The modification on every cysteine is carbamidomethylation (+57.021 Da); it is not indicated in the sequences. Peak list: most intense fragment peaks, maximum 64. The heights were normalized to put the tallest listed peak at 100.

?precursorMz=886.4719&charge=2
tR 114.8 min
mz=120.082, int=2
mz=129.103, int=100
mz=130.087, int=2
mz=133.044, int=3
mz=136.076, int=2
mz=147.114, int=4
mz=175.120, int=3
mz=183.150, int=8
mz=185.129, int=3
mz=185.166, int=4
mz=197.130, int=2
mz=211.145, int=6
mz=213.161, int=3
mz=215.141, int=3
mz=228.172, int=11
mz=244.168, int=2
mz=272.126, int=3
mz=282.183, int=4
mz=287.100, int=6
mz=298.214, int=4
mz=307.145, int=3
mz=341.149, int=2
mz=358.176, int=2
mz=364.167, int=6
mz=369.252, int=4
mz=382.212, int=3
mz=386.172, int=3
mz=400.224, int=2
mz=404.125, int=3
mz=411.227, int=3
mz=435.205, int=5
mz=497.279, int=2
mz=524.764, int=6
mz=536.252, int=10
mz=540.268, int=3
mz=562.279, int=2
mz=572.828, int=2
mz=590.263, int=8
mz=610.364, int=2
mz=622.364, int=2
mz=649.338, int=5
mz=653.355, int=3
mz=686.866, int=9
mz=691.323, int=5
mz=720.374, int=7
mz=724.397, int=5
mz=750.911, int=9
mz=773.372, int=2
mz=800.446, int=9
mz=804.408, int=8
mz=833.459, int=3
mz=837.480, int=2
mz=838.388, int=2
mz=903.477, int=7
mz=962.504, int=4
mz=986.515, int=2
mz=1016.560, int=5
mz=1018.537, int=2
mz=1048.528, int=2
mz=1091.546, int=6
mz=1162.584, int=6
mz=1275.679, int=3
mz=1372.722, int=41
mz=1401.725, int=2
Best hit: GDVKPLAEQ[+0.9840]IAITAGCK
Posterior probability: 99%
Competing matches: none
Monoisotopic mass: 1770.9186 Da
Precursor error: +6.0 ppm
From protein: Liver carboxylesterase 1 (CES1, P23141)
Position in protein: 259-275
Protein's organism: Homo sapiens
Observed mass: 1770.929 Da
Order taken from the database: G1-D2
Fragment annotation: y1 (147.114), y2 (307.145), y3 (364.167), y4 (435.205), y5 (536.252), y6 (649.338), y7 (720.374), y8 (833.459), y9 (962.504), y10 (1091.546), y11 (1162.584), y12 (1275.679), y13 (1372.722), y13^2 (686.866), y14^2 (750.911), y15^2 (800.446), b3 (272.126), b4 (400.224), b5 (497.279), b6 (610.364), y1-18 (129.103), y1-17 (130.087), b4-18 (382.212), b15-18^2 (724.397), b16-18^2 (804.408), internal PLA (282.183), internal IAI (298.214), internal PLAE (411.227), internal PLAEQ[+0.9840] (540.268), internal PLAEQ[+0.9840]I (653.355), Imm-C(cam) (133.044)

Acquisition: The specimen is from Homo sapiens. The sample: method: Q Exactive, LC-MS/MS. The protease used was trypsin. Fragmentation was carried out by HCD.